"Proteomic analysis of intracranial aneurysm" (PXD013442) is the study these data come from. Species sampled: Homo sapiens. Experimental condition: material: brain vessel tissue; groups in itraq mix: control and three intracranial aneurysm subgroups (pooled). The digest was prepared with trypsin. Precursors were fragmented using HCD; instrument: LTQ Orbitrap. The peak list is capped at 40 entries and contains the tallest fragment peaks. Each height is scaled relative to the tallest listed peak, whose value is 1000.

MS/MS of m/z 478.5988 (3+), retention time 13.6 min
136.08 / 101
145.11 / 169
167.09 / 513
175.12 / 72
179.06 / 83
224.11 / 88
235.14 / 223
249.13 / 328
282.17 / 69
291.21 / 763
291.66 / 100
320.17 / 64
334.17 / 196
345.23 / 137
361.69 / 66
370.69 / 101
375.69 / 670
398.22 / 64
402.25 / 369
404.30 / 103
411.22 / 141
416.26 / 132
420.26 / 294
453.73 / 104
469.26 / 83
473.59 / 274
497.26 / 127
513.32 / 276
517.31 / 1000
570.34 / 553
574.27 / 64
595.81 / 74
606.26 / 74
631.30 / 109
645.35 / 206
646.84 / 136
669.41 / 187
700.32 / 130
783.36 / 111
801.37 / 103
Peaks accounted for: y1 +K[iTRAQ4plex] = 291.21; y2 +I = 404.30; y4++ +RE = 345.23; y8++ = 595.81; tag ion = 145.11
Best candidate: [iTRAQ4plex]-VEEQDREIK[iTRAQ4plex] (0.90)
Modified residues: an iTRAQ 4-plex tag on the N-terminus and an iTRAQ 4-plex tag on K9
Monoisotopic mass: 1432.7765 Da
Error: -1.4 ppm
Matched intensity: 15%
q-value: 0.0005
Source protein: Collagen alpha-1(XIV) chain (COL14A1, Q05707)
Residues: 338-346
Taxon: Homo sapiens